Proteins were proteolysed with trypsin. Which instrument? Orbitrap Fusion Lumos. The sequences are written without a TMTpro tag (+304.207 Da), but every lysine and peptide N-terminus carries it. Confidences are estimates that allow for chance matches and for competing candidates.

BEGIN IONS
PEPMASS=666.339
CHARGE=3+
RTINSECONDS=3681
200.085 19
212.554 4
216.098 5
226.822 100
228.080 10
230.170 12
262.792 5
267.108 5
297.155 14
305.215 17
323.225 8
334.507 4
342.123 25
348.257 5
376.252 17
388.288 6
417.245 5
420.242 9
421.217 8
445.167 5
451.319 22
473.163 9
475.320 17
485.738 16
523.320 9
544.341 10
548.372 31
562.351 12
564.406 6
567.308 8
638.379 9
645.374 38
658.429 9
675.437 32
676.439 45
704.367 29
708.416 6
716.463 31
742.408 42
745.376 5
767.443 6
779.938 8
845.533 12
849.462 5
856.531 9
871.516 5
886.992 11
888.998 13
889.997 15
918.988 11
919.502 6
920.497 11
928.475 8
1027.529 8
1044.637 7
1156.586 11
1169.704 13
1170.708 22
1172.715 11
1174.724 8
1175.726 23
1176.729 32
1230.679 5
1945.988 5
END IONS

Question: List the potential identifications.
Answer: DFHHEVADPLDEIR, very high

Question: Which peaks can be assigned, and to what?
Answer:
305.215: whole tag
417.245: y3
420.242: b1
421.217: b4^2
485.738: b5^2
567.308: b2
704.367: b3
742.408: y6
928.475: y8
1156.586: y10

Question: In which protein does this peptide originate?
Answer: Uncharacterized protein (Bd2910, Q6MJ73), residues 107 to 120.

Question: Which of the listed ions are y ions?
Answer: y3, y6, y8 and y10.

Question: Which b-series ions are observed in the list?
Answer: b1, b2, b3, b4 and b5.

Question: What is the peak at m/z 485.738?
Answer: The ion b5^2 gives the peak at m/z 485.738; it corresponds to the first 5 residues (DFHHE), charge 2+.